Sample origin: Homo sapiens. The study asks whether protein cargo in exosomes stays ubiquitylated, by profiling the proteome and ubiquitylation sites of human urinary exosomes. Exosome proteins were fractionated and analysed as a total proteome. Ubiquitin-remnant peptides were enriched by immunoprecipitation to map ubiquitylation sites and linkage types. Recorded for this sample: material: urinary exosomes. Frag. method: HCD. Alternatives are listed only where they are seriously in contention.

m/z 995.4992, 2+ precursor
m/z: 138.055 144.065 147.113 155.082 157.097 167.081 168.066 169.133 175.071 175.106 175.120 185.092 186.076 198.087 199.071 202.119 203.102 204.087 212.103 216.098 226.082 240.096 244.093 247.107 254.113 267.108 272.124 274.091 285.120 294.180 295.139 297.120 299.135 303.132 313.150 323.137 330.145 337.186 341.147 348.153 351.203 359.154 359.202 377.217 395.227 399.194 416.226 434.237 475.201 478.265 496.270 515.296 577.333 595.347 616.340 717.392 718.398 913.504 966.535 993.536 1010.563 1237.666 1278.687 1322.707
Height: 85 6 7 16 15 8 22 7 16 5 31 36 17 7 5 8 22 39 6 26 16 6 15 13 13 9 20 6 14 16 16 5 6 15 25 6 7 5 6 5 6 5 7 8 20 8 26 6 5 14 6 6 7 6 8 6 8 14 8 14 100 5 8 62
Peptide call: TTSSQYPSQPPVTTVGPSR
Match probability: 0.99
Modified residues: none
Theoretical neutral mass: 1988.9803 Da
Share of listed intensity explained: 51%
Backbone bonds with an ion: 10 of 18
Protein match: Tumor susceptibility gene 101 protein (TSG101, Q99816)
Location: 199-217
Protein's organism: Homo sapiens
Neutral mass: 1988.984 Da
Matched peaks:
175.106  a2
175.120  y1
185.092  b2-H2O
203.102  b2
272.124  b3-H2O
285.120  int(SSQ-H2O)
294.180  int(PPV)
295.139  int(PSQ-H2O)
303.132  int(SSQ)
313.150  int(PSQ)
330.145  int(YPS-H2O)
348.153  int(YPS)
359.154  b4-H2O
359.202  y3
395.227  int(PPVT)
399.194  y4-NH3
416.226  y4
515.296  y5
595.347  int(PPVTTV)
616.340  y6
717.392  y7
913.504  y9
993.536  y10-NH3
1010.563  y10
1322.707  y13